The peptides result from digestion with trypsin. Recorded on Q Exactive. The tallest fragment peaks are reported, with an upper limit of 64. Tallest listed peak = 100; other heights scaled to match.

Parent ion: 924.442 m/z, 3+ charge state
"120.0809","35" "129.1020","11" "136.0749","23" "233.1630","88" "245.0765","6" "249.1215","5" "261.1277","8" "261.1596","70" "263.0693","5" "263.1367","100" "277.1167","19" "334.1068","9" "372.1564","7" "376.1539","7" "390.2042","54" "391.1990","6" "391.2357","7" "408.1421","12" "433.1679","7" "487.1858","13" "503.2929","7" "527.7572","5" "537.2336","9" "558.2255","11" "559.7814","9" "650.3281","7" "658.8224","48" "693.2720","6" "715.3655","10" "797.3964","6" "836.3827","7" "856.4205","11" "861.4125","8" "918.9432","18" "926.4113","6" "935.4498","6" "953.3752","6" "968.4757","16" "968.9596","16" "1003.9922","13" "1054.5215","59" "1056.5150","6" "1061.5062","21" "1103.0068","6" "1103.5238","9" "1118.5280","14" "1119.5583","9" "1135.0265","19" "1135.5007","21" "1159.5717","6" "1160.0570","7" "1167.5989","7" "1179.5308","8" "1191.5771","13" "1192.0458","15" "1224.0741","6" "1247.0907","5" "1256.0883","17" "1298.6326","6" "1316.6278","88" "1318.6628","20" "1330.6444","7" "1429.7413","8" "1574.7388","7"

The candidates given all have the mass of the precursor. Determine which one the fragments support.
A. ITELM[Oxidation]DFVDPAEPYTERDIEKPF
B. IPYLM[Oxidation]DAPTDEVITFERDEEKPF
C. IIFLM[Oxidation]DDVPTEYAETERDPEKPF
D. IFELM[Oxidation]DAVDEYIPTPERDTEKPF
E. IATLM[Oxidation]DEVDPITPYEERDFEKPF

D

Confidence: very strong
Identified fragments: y2 +PF = 263.1367; y3 +K = 391.2357; y9 = 1118.5280; y9²⁺ = 559.7814; y11 +PT = 1316.6278; y11²⁺ = 658.8224; y12 +I = 1429.7413; y12²⁺ = 715.3655; y14²⁺ +EY = 861.4125; y15²⁺ +D = 918.9432; y16²⁺ +V = 968.4757; y17²⁺ +A = 1003.9922; y18²⁺ +D = 1061.5062; y19²⁺ +M[Oxidation] = 1135.0265; y20²⁺ +L = 1191.5771; y21²⁺ +E = 1256.0883; b2 +IF = 261.1596; b3 +E = 390.2042; b4 +L = 503.2929; b5 +M[Oxidation] = 650.3281; b7 +DA = 836.3827; b8 +V = 935.4498; b10 +DE = 1179.5308; y11-H2O = 1298.6326; y20-CH4SO²⁺ = 1159.5717; y21-H2O²⁺ = 1247.0907; a2 = 233.1630; internal DE = 245.0765; internal LM[Oxidation] = 261.1277; internal M[Oxidation]D = 263.0693; internal M[Oxidation]DA = 334.1068; internal LM[Oxidation]D = 376.1539; internal DEY = 408.1421; immonium F = 120.0809; immonium Y = 136.0749